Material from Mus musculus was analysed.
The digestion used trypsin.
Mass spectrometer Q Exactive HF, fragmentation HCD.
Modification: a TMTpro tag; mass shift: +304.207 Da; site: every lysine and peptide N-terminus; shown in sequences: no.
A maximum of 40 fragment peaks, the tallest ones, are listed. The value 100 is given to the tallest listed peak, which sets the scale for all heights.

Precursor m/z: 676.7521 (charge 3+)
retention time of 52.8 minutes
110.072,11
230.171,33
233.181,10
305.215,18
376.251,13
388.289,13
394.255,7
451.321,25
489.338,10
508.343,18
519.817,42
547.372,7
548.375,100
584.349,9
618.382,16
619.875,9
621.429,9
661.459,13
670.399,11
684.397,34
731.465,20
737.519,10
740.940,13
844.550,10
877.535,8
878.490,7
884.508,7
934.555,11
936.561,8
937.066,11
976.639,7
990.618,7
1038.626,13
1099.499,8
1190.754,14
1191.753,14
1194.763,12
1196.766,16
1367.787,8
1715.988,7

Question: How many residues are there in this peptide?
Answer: Its length is 9 residues.

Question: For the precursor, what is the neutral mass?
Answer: (m/z − 1.00728) × 3 = 2027.234 Da.

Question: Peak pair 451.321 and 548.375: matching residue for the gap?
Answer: A gap of 97.054 fits proline (P), residue mass 97.053.

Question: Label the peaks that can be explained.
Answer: 451.321 -> y1 +K, 548.375 -> y2 +P, 661.459 -> y3 +L, 877.535 -> y5 +SE, 990.618 -> y6 +L, 737.519 -> b1 +K, 1038.626 -> b3 +WD, 519.817 -> b3^2, 619.875 -> b5^2 +LS, 1367.787 -> b6 +E, 684.397 -> b6^2, 740.940 -> b7^2 +L, 305.215 -> whole tag

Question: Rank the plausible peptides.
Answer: KWDLSELPK
Match confidence: very strong
Other possibilities: none